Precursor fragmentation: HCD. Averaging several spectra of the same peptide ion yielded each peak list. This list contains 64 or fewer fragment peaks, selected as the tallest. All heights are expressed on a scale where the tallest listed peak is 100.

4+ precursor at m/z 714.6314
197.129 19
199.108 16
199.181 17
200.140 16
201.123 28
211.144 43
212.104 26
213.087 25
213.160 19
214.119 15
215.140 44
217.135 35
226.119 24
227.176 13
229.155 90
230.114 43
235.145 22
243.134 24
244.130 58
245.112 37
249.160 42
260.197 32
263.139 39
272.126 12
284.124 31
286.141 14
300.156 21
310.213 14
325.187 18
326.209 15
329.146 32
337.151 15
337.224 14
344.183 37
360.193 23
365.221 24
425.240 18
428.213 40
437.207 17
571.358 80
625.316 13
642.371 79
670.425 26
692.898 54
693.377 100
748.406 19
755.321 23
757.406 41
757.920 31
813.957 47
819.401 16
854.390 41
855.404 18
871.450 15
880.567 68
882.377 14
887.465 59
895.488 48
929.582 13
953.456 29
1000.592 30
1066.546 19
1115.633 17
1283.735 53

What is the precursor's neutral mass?
Multiplying (m/z − 1.00728) by 4 gives a neutral mass of 2854.496 Da.

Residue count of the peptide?
The peptide is 26 residues long.

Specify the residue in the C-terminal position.
Lysine [K].

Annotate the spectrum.
y2 = 260.197, y8 = 929.582, y10 = 1115.633, y12 = 1283.735, y12 2+ = 642.371, y13 2+ = 692.898, y14 2+ = 757.406, y15 2+ = 813.957, y16 2+ = 895.488, b7 = 755.321, b8 = 854.390, b9 = 953.456, b10 = 1066.546, y14-H2O 2+ = 748.406, int. AAT-H2O = 226.119, int. AAT = 244.130, int. PAD = 284.124, int. GVE = 286.141, int. ADAA = 329.146, int. LET = 344.183, int. PEVV = 425.240, y14 2+ iso1 = 757.920, b8 iso1 = 855.404

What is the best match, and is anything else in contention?
#1 ENGVEPEVVLYLETPADAATLRDLLK (confidence 99%)

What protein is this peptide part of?
Uncharacterized protein YfgD (yfgD, P76569), residues 25 to 50.

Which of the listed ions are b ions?
b7, b8, b9 and b10.